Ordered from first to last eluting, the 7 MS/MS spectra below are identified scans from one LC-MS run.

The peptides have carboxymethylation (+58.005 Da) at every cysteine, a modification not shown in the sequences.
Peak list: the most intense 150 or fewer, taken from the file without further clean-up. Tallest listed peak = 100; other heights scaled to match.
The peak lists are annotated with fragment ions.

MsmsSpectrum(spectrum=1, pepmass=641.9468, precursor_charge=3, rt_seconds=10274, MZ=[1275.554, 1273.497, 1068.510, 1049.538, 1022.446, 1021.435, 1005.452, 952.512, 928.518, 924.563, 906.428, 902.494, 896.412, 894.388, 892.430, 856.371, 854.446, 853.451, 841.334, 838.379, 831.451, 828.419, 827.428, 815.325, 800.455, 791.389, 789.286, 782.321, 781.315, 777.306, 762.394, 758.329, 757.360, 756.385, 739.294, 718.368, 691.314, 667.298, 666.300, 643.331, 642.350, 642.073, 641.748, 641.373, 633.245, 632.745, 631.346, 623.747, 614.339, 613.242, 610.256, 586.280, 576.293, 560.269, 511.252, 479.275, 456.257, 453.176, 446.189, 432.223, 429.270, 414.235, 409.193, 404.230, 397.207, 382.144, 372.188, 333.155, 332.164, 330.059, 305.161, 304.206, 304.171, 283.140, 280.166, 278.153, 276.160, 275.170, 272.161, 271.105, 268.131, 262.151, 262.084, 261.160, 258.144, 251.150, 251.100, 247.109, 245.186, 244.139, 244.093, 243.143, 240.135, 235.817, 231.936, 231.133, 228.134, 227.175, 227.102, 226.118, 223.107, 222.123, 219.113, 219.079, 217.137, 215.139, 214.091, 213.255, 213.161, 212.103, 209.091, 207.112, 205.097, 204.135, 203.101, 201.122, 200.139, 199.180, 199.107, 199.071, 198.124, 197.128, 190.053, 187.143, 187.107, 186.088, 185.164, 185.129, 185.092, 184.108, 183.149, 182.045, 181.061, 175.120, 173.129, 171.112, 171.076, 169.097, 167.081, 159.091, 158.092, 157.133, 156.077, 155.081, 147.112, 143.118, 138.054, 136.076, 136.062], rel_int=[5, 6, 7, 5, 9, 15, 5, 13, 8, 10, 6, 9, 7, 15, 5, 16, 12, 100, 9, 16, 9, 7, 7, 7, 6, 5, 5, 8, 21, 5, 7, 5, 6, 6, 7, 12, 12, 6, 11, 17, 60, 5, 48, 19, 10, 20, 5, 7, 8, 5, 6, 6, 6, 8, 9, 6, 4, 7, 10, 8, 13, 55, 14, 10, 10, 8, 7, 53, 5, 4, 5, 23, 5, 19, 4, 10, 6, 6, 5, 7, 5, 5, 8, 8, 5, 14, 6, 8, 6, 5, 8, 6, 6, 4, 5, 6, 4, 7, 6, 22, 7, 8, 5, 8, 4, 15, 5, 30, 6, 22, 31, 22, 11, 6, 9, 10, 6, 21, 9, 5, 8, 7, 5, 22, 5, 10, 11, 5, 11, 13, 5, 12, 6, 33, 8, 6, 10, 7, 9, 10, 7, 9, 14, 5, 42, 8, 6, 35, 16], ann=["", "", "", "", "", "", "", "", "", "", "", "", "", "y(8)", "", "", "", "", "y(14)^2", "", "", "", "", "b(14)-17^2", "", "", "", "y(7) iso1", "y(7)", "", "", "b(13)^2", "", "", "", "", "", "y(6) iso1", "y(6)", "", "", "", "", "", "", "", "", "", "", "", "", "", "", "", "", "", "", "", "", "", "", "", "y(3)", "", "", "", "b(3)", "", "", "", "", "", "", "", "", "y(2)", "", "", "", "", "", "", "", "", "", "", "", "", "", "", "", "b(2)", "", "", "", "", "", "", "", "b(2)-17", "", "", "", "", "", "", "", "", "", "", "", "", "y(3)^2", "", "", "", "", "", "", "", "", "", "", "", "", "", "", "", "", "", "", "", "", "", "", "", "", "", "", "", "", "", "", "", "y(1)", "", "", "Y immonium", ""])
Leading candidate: NKEDQYDHLDAADMMK (prob. 0.90)
Molecular formula: C79H122N22O30S2
Monoisotopic mass: 1922.8139 Da
Share of listed intensity explained: 13%
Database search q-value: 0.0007
Species: Callithrix jacchus

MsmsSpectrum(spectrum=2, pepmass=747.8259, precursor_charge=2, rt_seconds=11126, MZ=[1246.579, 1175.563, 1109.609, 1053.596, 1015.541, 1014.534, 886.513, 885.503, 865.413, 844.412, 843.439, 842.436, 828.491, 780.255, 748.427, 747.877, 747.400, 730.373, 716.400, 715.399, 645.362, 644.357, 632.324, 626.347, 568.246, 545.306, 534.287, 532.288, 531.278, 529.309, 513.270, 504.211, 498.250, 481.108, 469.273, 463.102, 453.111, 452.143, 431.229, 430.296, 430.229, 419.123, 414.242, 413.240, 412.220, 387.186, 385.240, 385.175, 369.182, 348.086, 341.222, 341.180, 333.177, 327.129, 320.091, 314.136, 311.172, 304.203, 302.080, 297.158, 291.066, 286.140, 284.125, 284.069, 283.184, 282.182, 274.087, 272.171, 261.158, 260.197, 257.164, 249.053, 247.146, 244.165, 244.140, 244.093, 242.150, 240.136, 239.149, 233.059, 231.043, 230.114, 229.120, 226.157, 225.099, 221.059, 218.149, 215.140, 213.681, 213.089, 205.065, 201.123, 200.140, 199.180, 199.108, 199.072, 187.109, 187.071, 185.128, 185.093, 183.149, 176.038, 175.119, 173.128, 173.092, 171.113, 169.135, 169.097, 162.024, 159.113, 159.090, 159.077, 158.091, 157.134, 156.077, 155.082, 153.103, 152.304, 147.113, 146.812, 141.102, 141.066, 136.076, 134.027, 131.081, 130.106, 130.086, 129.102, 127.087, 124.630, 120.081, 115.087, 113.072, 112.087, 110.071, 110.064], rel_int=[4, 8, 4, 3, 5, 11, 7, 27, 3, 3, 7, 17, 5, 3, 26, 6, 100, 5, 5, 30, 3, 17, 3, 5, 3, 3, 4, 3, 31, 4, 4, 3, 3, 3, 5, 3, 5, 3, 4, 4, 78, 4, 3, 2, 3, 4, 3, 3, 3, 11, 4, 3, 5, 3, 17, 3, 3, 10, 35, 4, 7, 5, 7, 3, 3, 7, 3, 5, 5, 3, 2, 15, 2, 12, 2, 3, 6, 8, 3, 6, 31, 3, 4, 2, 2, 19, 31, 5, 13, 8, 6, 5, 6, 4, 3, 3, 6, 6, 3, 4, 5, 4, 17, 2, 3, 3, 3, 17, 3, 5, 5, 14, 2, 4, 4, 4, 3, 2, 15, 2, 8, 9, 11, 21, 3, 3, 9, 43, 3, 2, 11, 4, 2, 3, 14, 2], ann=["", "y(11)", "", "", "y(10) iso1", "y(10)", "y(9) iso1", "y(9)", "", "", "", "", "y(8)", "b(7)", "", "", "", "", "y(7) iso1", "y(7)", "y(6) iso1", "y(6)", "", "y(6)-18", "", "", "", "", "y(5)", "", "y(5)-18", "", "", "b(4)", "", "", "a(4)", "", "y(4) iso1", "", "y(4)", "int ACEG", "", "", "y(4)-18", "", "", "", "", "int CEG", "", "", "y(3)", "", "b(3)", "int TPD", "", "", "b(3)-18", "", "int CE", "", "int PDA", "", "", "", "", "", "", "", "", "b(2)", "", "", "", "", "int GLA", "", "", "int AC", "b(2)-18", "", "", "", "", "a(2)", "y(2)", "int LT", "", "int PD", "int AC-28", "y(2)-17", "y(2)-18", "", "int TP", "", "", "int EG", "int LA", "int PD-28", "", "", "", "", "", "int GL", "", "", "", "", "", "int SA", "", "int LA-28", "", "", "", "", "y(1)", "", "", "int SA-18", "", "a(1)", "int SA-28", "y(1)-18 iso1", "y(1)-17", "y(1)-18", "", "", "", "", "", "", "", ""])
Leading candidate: CSACEGLALTPDAK (prob. 0.99)
Molecular formula: C60H99N15O25S2
Monoisotopic mass: 1493.6378 Da
Share of listed intensity explained: 55%
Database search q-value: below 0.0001
Species: Callithrix jacchus

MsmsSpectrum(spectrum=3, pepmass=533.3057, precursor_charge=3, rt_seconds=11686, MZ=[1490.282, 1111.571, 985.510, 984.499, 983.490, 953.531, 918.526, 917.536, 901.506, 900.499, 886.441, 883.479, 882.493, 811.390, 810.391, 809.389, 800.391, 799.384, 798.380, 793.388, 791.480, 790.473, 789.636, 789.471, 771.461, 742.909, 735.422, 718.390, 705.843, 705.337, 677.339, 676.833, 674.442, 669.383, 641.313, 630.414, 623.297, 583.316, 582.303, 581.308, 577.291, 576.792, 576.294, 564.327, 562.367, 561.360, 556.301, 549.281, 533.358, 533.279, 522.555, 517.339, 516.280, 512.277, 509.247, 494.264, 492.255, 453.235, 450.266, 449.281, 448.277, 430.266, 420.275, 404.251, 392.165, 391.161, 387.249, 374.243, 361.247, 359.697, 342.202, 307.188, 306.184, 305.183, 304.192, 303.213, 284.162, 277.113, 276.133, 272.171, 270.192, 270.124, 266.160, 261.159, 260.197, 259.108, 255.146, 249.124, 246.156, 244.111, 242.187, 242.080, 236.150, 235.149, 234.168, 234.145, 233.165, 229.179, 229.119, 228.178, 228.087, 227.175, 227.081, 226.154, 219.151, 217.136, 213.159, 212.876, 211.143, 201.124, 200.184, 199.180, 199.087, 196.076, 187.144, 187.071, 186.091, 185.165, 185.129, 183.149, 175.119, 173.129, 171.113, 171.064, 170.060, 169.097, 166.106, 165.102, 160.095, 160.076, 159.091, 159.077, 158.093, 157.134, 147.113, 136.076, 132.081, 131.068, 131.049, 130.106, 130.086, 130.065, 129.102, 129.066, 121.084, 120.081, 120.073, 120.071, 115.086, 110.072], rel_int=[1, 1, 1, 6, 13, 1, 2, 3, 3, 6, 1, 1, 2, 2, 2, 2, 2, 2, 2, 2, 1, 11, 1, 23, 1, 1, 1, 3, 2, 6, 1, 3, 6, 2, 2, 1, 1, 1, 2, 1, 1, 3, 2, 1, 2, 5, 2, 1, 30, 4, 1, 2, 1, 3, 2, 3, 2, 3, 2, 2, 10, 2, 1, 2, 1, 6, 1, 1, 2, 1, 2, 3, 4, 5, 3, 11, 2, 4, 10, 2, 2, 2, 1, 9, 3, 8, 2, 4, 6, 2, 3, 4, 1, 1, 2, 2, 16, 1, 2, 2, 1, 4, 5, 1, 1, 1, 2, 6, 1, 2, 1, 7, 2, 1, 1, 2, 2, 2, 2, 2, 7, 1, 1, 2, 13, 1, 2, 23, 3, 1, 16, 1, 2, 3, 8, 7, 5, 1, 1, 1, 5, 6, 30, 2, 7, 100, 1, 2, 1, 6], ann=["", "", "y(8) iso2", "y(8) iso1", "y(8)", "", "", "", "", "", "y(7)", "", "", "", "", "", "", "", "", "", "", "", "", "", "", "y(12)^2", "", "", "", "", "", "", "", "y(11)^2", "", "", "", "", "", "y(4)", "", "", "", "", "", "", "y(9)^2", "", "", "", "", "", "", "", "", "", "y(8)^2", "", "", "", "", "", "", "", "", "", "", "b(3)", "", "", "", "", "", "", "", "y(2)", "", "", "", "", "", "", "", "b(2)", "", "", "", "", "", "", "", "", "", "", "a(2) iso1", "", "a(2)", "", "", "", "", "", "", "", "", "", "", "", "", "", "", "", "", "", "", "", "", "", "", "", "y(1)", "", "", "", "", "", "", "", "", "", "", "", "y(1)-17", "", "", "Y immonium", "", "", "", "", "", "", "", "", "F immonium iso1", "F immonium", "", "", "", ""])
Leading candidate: LFIIKPTGFYDKR (prob. 0.90)
Molecular formula: C78H120N18O18
Monoisotopic mass: 1596.9028 Da
Share of listed intensity explained: 29%
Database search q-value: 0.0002
Species: Callithrix jacchus
Likely interfering peptide: FQDLISTIK (2+, m/z 532.80): 147.113 [y(1)], 260.197 [y(2)], 276.133 [b(2)], 391.161 [b(3)], 448.277 [y(4)], 561.360 [y(5)], 674.442 [y(6)], 789.471 [y(7)]

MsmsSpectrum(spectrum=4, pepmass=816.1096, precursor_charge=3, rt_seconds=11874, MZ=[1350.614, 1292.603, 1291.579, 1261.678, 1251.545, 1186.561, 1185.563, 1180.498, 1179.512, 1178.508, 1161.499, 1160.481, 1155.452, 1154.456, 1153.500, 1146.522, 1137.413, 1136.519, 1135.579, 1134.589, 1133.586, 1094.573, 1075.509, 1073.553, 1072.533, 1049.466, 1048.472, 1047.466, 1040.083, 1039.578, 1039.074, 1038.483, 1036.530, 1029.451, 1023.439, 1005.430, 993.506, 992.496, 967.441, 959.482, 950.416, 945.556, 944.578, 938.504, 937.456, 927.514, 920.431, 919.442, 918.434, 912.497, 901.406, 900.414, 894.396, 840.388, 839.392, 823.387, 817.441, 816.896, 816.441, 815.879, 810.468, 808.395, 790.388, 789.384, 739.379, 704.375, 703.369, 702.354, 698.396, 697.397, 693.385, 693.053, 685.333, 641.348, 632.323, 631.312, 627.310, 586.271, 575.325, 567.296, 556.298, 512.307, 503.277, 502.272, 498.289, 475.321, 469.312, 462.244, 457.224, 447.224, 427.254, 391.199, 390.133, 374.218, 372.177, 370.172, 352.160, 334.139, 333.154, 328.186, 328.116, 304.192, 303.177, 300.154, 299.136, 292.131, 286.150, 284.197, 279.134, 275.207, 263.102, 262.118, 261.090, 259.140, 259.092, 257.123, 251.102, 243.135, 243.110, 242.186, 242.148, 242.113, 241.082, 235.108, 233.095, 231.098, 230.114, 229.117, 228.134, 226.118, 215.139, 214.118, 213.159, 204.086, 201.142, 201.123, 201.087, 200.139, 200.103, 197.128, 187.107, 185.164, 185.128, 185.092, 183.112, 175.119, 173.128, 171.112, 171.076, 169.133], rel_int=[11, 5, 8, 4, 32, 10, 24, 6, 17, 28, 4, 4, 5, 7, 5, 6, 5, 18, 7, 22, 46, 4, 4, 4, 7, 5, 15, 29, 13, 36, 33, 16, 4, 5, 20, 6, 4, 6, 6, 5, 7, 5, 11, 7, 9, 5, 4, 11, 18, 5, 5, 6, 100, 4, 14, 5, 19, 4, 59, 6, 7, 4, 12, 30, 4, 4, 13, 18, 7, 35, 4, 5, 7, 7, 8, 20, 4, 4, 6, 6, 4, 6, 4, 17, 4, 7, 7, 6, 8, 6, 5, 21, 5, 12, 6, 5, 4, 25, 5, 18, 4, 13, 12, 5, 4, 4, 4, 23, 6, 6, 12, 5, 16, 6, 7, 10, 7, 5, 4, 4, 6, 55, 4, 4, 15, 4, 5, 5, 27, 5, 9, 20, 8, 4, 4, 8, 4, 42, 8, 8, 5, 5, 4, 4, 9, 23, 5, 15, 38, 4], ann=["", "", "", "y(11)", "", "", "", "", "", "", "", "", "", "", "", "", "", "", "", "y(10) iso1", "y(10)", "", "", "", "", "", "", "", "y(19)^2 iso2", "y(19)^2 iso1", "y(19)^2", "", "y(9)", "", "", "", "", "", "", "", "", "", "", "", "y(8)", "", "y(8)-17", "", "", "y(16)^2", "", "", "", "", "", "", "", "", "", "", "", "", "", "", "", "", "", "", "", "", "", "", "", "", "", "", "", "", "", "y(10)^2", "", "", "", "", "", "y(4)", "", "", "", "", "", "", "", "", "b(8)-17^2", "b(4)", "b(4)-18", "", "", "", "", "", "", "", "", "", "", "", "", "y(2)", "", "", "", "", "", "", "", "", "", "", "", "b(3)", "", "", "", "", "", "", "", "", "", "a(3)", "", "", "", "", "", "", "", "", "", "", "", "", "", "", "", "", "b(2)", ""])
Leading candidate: (+42.01)-AGAQPGVHALQLKPVCVSDSLKK (prob. 0.90)
Molecular formula: C107H180N30O33S
Monoisotopic mass: 2445.3050 Da
Share of listed intensity explained: 19%
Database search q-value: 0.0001

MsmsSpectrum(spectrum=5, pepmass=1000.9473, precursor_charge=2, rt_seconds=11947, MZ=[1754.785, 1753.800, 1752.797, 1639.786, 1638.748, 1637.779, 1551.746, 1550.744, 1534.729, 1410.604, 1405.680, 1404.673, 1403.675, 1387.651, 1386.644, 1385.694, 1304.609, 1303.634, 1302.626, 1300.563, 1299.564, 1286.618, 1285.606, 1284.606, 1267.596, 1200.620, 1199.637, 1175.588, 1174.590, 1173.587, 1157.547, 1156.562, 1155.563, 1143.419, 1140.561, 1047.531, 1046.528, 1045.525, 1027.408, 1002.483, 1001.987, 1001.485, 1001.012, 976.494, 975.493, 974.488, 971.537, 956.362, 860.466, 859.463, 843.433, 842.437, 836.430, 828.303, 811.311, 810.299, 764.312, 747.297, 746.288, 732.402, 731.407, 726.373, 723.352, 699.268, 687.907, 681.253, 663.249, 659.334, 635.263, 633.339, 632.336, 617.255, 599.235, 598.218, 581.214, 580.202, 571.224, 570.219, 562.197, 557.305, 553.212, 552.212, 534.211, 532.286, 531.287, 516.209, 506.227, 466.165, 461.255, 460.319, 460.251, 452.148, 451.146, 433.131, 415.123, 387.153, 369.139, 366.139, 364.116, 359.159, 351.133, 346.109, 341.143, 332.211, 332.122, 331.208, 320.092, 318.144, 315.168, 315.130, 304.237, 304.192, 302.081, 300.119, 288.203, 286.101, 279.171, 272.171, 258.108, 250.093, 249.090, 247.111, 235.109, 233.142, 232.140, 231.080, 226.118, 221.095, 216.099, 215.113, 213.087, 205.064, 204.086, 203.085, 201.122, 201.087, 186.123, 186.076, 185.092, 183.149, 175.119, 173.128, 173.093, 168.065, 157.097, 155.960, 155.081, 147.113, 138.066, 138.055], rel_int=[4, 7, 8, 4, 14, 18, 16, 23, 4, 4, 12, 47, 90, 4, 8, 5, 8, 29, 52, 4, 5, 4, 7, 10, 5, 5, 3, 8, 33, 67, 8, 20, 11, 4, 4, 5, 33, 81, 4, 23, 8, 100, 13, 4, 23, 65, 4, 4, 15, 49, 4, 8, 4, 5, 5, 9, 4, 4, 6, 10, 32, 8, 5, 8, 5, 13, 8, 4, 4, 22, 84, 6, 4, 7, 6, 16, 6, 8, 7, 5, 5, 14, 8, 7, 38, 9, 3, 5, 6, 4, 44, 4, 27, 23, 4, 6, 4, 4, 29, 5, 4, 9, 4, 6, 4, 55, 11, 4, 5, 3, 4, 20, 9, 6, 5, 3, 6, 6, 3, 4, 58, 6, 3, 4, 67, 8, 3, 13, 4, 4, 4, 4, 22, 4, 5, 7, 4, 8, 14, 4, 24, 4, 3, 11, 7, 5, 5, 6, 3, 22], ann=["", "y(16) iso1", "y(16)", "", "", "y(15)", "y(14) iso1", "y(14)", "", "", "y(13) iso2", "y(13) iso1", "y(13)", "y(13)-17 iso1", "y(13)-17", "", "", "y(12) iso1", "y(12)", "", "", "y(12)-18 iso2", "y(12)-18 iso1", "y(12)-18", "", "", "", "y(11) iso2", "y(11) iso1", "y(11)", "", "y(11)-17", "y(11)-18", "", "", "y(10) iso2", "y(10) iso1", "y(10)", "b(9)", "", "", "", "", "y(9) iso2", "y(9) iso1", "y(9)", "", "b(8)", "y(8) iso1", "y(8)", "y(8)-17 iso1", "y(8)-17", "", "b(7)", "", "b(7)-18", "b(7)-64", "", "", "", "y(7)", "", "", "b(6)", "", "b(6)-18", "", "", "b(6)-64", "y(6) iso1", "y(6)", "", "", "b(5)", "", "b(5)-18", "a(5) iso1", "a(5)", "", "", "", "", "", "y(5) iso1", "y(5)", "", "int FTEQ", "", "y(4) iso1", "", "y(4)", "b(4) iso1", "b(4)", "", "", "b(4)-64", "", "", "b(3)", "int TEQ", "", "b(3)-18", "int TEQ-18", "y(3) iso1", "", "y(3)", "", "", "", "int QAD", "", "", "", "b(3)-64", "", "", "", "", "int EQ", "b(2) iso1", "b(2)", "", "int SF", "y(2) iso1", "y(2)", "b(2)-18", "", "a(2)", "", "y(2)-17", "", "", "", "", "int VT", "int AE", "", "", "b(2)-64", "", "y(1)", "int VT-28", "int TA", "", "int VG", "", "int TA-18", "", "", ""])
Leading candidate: M(+15.99)TDSFTEQADQVTAEVGR (prob. 0.99)
Molecular formula: C81H129N23O34S
Monoisotopic mass: 1999.8793 Da
Share of listed intensity explained: 72%
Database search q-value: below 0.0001
Species: Callithrix jacchus

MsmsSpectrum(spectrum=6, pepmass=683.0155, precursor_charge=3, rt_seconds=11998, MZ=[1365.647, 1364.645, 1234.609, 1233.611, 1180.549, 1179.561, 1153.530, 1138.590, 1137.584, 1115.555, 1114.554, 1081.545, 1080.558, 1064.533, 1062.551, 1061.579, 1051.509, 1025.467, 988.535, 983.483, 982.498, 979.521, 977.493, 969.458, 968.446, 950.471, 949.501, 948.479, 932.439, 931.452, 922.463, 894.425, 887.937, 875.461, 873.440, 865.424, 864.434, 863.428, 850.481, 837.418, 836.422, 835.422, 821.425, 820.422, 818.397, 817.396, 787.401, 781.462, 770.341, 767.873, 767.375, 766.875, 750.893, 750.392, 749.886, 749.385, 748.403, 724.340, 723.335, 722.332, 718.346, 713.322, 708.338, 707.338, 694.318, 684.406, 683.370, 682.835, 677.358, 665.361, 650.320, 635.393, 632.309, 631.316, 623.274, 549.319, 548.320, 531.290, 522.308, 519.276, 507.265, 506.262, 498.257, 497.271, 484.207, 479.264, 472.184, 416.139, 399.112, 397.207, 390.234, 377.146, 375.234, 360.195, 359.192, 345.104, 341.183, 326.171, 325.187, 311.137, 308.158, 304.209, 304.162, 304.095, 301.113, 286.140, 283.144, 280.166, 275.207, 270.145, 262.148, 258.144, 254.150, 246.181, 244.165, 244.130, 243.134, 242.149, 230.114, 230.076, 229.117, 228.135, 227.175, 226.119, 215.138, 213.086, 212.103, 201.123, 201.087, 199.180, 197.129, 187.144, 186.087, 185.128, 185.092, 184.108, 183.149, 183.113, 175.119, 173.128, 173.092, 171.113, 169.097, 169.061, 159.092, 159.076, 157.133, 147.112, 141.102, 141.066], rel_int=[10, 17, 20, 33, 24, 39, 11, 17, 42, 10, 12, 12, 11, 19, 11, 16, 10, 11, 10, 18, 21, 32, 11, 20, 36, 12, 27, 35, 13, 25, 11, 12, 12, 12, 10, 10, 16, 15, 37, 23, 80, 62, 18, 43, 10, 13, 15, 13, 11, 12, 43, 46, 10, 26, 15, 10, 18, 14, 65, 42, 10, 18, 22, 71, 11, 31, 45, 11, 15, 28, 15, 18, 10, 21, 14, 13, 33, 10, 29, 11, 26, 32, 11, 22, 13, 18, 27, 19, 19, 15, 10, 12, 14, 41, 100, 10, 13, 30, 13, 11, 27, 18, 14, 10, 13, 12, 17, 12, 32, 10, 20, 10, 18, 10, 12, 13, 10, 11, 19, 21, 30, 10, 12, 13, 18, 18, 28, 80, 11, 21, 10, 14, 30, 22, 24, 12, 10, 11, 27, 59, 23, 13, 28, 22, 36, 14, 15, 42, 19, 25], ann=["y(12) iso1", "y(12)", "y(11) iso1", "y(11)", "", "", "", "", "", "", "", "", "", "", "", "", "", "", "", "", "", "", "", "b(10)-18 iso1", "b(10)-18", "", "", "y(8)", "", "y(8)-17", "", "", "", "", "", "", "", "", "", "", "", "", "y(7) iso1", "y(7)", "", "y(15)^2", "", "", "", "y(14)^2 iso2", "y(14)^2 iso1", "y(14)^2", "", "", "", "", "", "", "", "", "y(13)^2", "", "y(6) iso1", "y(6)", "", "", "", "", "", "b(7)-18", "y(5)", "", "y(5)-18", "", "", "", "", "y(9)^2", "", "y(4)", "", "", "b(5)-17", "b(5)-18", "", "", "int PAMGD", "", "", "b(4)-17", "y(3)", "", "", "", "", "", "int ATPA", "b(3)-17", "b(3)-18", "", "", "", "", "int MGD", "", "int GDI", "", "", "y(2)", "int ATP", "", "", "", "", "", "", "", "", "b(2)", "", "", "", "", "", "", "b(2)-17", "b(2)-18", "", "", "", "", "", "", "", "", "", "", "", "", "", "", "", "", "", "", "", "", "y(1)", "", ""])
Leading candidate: QTLATPAMGDIQIGMEDKK (prob. 0.90)
Molecular formula: C86H147N23O30S2
Monoisotopic mass: 2046.0126 Da
Share of listed intensity explained: 27%
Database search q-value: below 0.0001

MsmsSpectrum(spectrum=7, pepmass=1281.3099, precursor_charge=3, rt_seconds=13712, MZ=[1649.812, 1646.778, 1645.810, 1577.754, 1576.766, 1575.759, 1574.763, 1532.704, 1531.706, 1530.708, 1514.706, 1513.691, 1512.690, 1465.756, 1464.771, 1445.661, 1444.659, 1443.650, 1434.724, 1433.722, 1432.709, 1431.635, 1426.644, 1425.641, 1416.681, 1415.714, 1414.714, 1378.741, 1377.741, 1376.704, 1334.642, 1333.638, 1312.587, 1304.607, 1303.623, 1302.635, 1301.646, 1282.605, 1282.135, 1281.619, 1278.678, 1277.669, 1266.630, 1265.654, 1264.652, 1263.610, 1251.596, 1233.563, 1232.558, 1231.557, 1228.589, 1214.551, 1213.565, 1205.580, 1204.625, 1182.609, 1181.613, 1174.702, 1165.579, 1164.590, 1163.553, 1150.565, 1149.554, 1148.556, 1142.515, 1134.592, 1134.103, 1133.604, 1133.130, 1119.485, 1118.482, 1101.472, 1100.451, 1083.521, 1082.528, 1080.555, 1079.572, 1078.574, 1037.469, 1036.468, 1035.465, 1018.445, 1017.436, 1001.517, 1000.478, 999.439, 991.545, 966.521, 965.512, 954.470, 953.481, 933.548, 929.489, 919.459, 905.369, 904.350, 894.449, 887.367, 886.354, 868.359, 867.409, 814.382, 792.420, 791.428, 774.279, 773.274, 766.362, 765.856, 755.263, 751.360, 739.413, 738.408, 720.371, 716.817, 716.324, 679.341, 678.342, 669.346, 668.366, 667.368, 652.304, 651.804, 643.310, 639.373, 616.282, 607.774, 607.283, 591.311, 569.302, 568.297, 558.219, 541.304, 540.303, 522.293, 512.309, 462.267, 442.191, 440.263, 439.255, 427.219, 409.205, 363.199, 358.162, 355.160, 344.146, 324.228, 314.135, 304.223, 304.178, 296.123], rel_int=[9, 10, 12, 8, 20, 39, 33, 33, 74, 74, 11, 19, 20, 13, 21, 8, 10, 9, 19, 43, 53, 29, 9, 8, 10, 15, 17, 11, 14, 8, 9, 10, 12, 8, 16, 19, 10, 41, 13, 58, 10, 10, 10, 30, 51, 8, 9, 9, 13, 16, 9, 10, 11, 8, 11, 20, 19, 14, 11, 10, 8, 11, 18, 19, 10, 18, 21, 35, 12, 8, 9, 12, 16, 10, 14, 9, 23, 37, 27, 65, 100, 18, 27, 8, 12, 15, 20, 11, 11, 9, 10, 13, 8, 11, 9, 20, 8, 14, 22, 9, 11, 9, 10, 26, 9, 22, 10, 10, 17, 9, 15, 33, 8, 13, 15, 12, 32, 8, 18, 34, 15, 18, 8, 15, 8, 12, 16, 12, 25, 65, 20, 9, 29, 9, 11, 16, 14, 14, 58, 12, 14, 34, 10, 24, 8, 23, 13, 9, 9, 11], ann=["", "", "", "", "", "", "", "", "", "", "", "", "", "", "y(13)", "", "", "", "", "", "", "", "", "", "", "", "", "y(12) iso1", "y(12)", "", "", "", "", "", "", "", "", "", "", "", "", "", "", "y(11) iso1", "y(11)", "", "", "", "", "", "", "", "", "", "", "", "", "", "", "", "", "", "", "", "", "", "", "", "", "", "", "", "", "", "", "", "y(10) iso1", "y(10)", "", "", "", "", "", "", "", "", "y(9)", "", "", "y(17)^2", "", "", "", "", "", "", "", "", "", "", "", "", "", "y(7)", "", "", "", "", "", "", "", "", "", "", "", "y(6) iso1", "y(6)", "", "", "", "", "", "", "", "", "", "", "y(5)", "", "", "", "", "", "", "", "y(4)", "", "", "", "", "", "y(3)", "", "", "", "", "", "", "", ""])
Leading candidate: LLLGPNGPAVAAVSDLTSEEEEGQSLWSSILSEVSTR (prob. 0.90)
Molecular formula: C166H269N43O61
Monoisotopic mass: 3840.9269 Da
Share of listed intensity explained: 13%
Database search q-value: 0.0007
Species: Callithrix jacchus

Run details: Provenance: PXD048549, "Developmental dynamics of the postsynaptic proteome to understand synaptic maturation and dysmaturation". Organisms in this study: Callithrix jacchus and Mus musculus. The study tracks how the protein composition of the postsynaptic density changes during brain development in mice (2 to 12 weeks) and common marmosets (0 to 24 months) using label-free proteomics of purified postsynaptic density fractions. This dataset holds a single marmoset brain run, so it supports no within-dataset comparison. Postsynaptic density purified by differential and sucrose gradient centrifugation; reduction, carboxymethylation, desalting, trypsin digestion; nano-LC C18 250 min gradient on Q Exactive HF-X, positive mode, top-10 data-dependent acquisition, label-free quantification. Sample conditions: health: normal; time: adult; extract: postsynaptic density fraction. Digestion of the proteins employed trypsin. Fragmentation by HCD; spectra measured on Q Exactive HF-X.